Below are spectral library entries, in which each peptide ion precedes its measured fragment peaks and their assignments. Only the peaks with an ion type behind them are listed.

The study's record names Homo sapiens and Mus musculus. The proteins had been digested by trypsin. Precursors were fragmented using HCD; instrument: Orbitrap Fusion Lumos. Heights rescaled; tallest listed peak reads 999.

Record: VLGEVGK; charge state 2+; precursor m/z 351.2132
147.113 182 y1
159.077 66 internal GE-28
171.113 68 internal LG
185.165 892 a2
186.124 172 y2-18
187.071 182 internal GE
187.108 38 y2-17
204.134 879 y2
213.160 133 b2
285.192 21 y3-18
286.140 82 internal GEV
300.156 253 internal LGE
303.203 649 y3
343.162 55 internal GEVG
371.229 56 a4
399.224 44 b4
414.237 53 y4-18
432.246 64 y4
471.256 35 y5-18
489.267 999 y5
602.351 495 y6
Est. probability: 99%

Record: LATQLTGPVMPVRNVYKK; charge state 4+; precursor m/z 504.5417
147.113 198 y1
157.134 173 a2
169.133 178 internal PV-28
185.128 182 b2
197.128 145 internal PV
230.114 208 internal TQ
254.150 121 internal GPV
275.208 100 y2
391.234 176 internal VYK
396.224 199 b4-18
414.235 286 b4
444.260 290 y11^3
502.307 810 y8^2
527.319 178 b5
567.827 597 y9^2
617.361 382 y10^2
665.888 564 y11^2
667.379 159 b7-18
685.390 160 b7
694.398 999 y12^2
744.922 344 y13^2
801.464 150 y14^2
1003.604 336 y8
1134.645 112 y9
Est. probability: 99%

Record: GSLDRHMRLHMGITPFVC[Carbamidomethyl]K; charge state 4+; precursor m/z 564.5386
147.113 63 y1
217.134 53 internal PF-28
245.129 67 internal PF
307.144 304 y2
325.671 462 y5^2
376.194 109 y6^2
406.212 192 y3
464.565 376 b12^3
502.260 76 b13^3
504.228 59 internal PFVC[Carbamidomethyl]
535.942 117 b14^3
553.281 229 y4
560.037 59 p-18^4
560.288 67 p-17^4
560.539 87 p-17^4+i
602.312 532 b10^2
650.333 999 y5
667.833 77 b11^2
687.832 50 b12-17^2
696.343 865 b12^2
751.381 192 y6
752.885 378 b13^2
794.404 237 b14-18^2
803.409 108 b14^2
925.469 50 b16^2
Est. probability: 99%